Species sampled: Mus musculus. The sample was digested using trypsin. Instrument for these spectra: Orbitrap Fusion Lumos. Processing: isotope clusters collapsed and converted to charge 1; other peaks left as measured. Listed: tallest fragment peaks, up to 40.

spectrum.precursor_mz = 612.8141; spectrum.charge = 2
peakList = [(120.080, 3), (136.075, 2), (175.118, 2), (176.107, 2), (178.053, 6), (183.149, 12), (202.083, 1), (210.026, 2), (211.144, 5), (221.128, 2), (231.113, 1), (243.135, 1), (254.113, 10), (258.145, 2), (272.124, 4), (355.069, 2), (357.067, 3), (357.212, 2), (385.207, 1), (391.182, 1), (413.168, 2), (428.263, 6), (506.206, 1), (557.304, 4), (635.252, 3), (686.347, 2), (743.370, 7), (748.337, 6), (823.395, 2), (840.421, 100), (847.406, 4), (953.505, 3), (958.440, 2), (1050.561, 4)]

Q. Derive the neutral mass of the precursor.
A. 1223.614 Da, where the mass equals 2 times (m/z − 1.00728).

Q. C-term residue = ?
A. Arginine (R).

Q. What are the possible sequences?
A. SSPLPGEEPVGR (very strong)

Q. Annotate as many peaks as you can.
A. 175.118 [y1+], 428.263 [y4+], 557.304 [y5+], 686.347 [y6+], 743.370 [y7+], 840.421 [y8+], 953.505 [y9+], 1050.561 [y10+], 272.124 [b3+], 385.207 [b4+], 823.395 [y8-NH3+], 254.113 [b3-H2O+], 357.212 [a4+], 183.149 [int PL-CO], 211.144 [int PL], 413.168 [int PGEE]

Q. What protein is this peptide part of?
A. E3 ubiquitin-protein ligase TRIP12 (Trip12, G5E870), residues 1228 to 1239.

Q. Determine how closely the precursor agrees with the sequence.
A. That is an error of -0.8 ppm, since the calculated m/z is 612.8146.

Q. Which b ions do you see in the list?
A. b3 and b4.

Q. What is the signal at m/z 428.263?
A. You are looking at y4+ at m/z 428.263, which corresponds to the last 4 residues (PVGR), charge 1+.